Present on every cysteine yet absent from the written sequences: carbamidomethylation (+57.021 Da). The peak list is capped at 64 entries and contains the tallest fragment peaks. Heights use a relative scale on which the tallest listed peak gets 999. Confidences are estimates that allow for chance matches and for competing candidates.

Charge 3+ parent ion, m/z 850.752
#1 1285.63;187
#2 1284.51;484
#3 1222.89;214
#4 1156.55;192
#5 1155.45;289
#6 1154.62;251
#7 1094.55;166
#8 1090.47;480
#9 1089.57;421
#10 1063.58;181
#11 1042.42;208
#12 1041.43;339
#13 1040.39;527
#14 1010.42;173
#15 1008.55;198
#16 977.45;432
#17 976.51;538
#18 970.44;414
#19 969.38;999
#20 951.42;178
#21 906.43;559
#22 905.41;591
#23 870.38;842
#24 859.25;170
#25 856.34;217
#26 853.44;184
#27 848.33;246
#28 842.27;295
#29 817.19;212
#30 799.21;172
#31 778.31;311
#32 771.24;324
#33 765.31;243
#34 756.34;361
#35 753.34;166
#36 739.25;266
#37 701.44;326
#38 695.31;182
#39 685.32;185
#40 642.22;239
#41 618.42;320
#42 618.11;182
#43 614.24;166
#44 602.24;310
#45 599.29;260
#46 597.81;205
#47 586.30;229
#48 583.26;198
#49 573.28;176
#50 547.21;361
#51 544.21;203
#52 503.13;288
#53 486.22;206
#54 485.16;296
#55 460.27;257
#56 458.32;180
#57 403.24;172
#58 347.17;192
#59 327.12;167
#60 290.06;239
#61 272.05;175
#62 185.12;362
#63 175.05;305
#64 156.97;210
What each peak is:
y1: 175.05
y2-18: 272.05
y2: 290.06
y3: 403.24
y9(2+) or b10(2+): 485.16
y5: 547.21
y6: 618.42
b8-18: 753.34
b15(2+) or y14(2+): 756.34
y7: 765.31
b8: 771.24
b9: 870.38
b10-18 or y9-18: 951.42
y9 or b10: 969.38
y10: 1040.39
y10+i: 1041.43
b12: 1155.45
b12+i: 1156.55
b13: 1284.51
b13+i: 1285.63
Likeliest peptide: IPTADN(deam)ASVVADEILAGFM(ox)AGSIDR
Match confidence: probable
PTMs: deamidation on N6 and oxidation on M19 | Backbone bonds with an ion: 11 of 24 | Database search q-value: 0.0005 | Protein: ATP synthase gamma chain (atpG, Q112Z7) | Protein's organism: Trichodesmium erythraeum | Measured neutral mass: 2549.234 Da | Order taken from the database: I1-S8, V10-D12, A16-F18, G21-S22

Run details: Organism: Trichodesmium erythraeum IMS101. Sample conditions: strain: IMS101. The protease used was trypsin. Measurements were performed with Orbitrap Fusion as the instrument. MS2 resolution: low (0.5 m/z tolerance).